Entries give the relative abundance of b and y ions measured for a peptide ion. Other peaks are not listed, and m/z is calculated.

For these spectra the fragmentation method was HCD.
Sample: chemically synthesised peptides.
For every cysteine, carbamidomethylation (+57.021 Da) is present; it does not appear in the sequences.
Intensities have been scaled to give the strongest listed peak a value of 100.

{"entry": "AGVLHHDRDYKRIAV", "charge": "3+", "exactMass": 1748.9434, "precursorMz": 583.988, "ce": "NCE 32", "mz": [118.086, 129.066, 228.134, 375.237, 443.736, 478.277, 501.249, 510.801, 568.315, 636.844, 705.373, 730.363, 749.467, 761.916, 811.450, 839.960], "y": [3, 4, 24, 7, 4, 9, 6, 21, 15, 71, 100, 7, 9, 69, 13, 13], "assignment": ["y1", "b2", "b3", "y6 2+", "b8 2+", "b5", "b9 2+", "y8 2+", "y9 2+", "y10 2+", "y11 2+", "b7", "y6", "y12 2+", "y13 2+", "y14 2+"]}

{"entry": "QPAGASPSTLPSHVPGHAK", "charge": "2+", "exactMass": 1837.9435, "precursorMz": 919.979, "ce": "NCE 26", "mz": [509.283, 512.246, 664.359, 707.875, 807.423, 846.926, 910.463, 929.495, 1327.712, 1330.675], "y": [100, 22, 44, 11, 22, 11, 22, 67, 44, 22], "assignment": ["y5", "b6", "y13 2+", "y14 2+", "y17 2+", "b18 2+", "b10", "y9", "y13", "b14"]}

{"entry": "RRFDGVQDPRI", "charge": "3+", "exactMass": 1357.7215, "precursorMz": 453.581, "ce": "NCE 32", "mz": [288.156, 316.667, 366.201, 385.256, 430.230, 487.744, 784.431], "y": [30, 4, 3, 75, 14, 100, 1], "assignment": ["b4 2+", "b5 2+", "b6 2+", "y3", "b7 2+", "b8 2+", "y7"]}

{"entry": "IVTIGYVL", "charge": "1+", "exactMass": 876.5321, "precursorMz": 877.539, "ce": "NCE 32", "mz": [213.160, 231.170, 314.207, 427.292, 484.313, 647.376, 665.387], "y": [57, 19, 100, 6, 27, 24, 6], "assignment": ["b2", "y2", "b3", "b4", "b5", "b6", "y6"]}

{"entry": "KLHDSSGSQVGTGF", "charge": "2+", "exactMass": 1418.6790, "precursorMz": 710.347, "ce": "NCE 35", "mz": [166.086, 223.108, 242.186, 324.155, 379.245, 381.177, 406.698, 470.728, 480.245, 494.272, 520.262, 548.773, 581.304, 599.297, 627.807, 668.336, 725.358, 812.390, 940.448, 1039.517, 1096.538, 1178.507, 1197.586], "y": [55, 100, 8, 21, 23, 9, 13, 56, 7, 19, 13, 12, 8, 5, 3, 7, 11, 24, 71, 38, 17, 2, 3], "assignment": ["y1", "y2", "b2", "y3", "b3", "y4", "b8 2+", "b9 2+", "y5", "b4", "b10 2+", "b11 2+", "b5", "b12 2+", "b13 2+", "b6", "b7", "b8", "b9", "b10", "b11", "y12", "b12"]}

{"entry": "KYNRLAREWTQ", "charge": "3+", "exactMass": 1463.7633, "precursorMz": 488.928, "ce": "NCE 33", "mz": [136.074, 147.076, 248.124, 281.658, 292.166, 451.770, 516.291, 530.288, 587.310, 609.331, 659.854, 668.841, 790.384, 903.468], "y": [8, 59, 4, 1, 1, 2, 6, 2, 29, 9, 25, 100, 1, 1], "assignment": ["immonium Y", "y1", "y2", "b4 2+", "b2", "b7 2+", "b8 2+", "y8 2+", "y9 2+", "b9 2+", "b10 2+", "y10 2+", "y6", "y7"]}

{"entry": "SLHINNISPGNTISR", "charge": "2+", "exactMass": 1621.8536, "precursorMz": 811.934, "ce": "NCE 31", "mz": [175.119, 262.151, 338.182, 451.266, 565.309, 679.352, 711.876, 744.400, 792.436, 831.432, 879.468, 944.516, 1058.559, 1172.602, 1285.686, 1422.745], "y": [9, 5, 100, 23, 12, 17, 53, 41, 6, 61, 7, 18, 25, 90, 47, 5], "assignment": ["y1", "y2", "b3", "b4", "b5", "b6", "y13 2+", "y7", "b7", "y8", "b8", "y9", "y10", "y11", "y12", "y13"]}

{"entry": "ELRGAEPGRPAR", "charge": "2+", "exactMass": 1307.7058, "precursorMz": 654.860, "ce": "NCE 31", "mz": [175.119, 343.209, 399.235, 455.746, 483.759, 499.310, 527.294, 567.804, 590.339, 653.384, 656.336, 910.485, 966.512], "y": [11, 11, 16, 4, 6, 4, 6, 17, 100, 39, 50, 12, 6], "assignment": ["y1", "y3", "b3", "y9 2+", "b9 2+", "y4", "b5", "b11 2+", "y11 2+", "y6", "b6", "y9", "b9"]}

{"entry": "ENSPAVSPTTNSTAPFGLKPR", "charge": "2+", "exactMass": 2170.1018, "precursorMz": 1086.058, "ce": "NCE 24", "mz": [272.172, 598.283, 787.420, 814.493, 920.999, 964.515, 1486.801, 1573.833], "y": [25, 50, 25, 50, 75, 25, 100, 75], "assignment": ["y2", "b6", "y15 2+", "y7", "y18 2+", "y19 2+", "y14", "y15"]}

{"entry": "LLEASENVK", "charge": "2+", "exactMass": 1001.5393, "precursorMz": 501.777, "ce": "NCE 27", "mz": [147.113, 227.175, 246.181, 288.653, 356.218, 360.224, 427.255, 445.235, 489.267, 576.299, 647.336, 776.378, 889.463], "y": [2, 45, 1, 1, 6, 4, 1, 6, 3, 13, 32, 100, 13], "assignment": ["y1", "b2", "y2", "y5 2+", "b3", "y3", "b4", "y8 2+", "y4", "y5", "y6", "y7", "y8"]}

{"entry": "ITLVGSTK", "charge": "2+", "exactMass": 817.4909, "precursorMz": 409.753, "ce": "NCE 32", "mz": [147.113, 215.139, 248.160, 335.193, 392.214, 491.282, 604.366, 705.414], "y": [11, 43, 23, 18, 77, 71, 100, 98], "assignment": ["y1", "b2", "y2", "y3", "y4", "y5", "y6", "y7"]}

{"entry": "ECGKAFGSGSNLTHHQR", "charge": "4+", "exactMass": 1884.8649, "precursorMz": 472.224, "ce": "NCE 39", "mz": [175.119, 220.622, 289.151, 303.178, 339.675, 396.217, 440.236, 453.239, 496.755, 525.265, 568.781, 577.295, 597.292, 670.826, 678.343, 706.345, 791.427, 905.470, 992.502, 1049.524, 1193.577], "y": [47, 7, 20, 37, 16, 11, 100, 9, 16, 27, 14, 76, 23, 11, 86, 7, 25, 13, 7, 7, 6], "assignment": ["y1", "y3 2+", "y4 2+", "y2", "y5 2+", "y6 2+", "y3", "y7 2+", "y8 2+", "y9 2+", "y10 2+", "y4", "y11 2+", "y12 2+", "y5", "y13 2+", "y6", "y7", "y8", "y9", "y11"]}

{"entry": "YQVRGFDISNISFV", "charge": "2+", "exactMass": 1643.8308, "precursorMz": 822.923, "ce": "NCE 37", "mz": [118.086, 265.155, 292.129, 352.187, 391.198, 433.711, 490.253, 533.769, 547.299, 590.791, 604.320, 647.333, 751.389, 866.416, 979.500, 1066.532, 1180.575, 1293.659, 1353.716, 1380.691], "y": [3, 30, 18, 3, 2, 12, 2, 3, 9, 2, 2, 4, 5, 100, 20, 18, 55, 4, 4, 4], "assignment": ["y1", "y2", "b2", "y3", "b3", "b7 2+", "b8 2+", "b9 2+", "b4", "b10 2+", "b5", "b11 2+", "b6", "b7", "b8", "b9", "b10", "b11", "y12", "b12"]}

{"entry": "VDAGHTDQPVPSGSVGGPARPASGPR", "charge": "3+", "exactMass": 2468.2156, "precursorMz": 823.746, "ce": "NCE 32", "mz": [175.119, 215.103, 480.220, 511.778, 581.268, 584.315, 633.339, 676.855, 696.295, 725.381, 774.916, 823.442, 887.471, 944.985, 995.509, 1020.474, 1064.038, 1092.549, 1449.756], "y": [2, 3, 16, 2, 8, 5, 2, 2, 11, 48, 6, 100, 37, 26, 37, 6, 2, 2, 1], "assignment": ["y1", "b2", "b5", "y11 2+", "b6", "y6", "y14 2+", "y15 2+", "b7", "y16 2+", "y17 2+", "y18 2+", "y19 2+", "y20 2+", "y21 2+", "b10", "y22 2+", "y23 2+", "y16"]}